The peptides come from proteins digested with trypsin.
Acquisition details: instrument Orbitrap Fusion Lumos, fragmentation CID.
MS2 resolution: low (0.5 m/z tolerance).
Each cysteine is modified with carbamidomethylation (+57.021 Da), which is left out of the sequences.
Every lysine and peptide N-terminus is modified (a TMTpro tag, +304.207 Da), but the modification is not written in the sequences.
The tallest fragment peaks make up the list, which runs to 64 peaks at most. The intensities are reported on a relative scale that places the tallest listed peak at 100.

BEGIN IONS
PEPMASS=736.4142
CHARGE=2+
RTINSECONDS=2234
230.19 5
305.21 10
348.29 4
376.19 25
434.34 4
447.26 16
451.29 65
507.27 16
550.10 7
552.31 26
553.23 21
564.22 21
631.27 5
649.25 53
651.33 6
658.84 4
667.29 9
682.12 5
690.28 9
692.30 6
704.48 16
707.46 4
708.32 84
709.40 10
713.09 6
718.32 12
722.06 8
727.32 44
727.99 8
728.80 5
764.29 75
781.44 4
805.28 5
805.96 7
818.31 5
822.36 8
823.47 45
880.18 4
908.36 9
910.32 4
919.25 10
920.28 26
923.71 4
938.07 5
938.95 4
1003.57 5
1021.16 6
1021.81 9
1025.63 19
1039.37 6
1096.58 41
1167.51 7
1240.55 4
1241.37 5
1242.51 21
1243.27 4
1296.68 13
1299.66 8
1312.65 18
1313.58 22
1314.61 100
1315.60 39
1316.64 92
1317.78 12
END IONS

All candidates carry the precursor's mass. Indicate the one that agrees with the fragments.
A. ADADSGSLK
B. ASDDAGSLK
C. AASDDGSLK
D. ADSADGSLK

Answer: C

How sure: 0.99
Peaks accounted for: 348.29: a(1); 376.19: b(1); 434.34: y(1)-NH3; 447.26: b(2); 451.29: y(1); 564.22: y(2); 631.27: b(4)-H2O; 649.25: b(4); 651.33: y(3); 708.32: y(4); 709.40: y(4) isotope; 727.32: parent-H2O++; 764.29: b(5); 823.47: y(5); 908.36: b(7); 1003.57: b(8)-H2O; 1025.63: y(7); 1096.58: y(8)